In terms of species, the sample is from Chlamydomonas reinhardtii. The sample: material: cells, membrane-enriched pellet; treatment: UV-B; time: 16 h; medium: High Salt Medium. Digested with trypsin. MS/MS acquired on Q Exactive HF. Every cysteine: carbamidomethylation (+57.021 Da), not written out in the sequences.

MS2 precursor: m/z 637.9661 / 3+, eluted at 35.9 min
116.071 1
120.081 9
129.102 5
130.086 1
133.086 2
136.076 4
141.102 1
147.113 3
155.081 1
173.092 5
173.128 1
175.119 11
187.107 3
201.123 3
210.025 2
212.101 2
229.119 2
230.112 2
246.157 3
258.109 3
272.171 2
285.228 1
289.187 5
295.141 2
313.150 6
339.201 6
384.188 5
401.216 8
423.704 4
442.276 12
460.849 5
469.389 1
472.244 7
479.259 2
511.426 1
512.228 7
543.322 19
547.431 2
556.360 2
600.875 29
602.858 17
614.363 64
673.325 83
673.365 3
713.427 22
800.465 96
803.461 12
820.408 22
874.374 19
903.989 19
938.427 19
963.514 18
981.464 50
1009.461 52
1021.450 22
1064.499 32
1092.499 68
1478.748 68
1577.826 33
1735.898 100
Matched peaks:
y(1) +R: 175.119
y(3) +PE: 401.216
y(4) +A: 472.244
y(7) +GGS: 673.325
y(8) +F: 820.408
b(8): 874.374
b(9) +F: 1021.450
b(10) +A: 1092.499
y(3)-NH3: 384.188
a(10): 1064.499
internal GSAP: 313.150
imm F: 120.081
Suggested sequence: DTESARDVFAFGGSAPER [90%]
Formula: C81H122N24O30; Precursor error: +0.3 ppm; Bonds covered: 7 of 17; Protein: Lhc-like protein Lhl1 (Lhl1, Q5W9T4); Protein positions: 45-62; Organism: Chlamydomonas reinhardtii; Observed mass: 1910.876 Da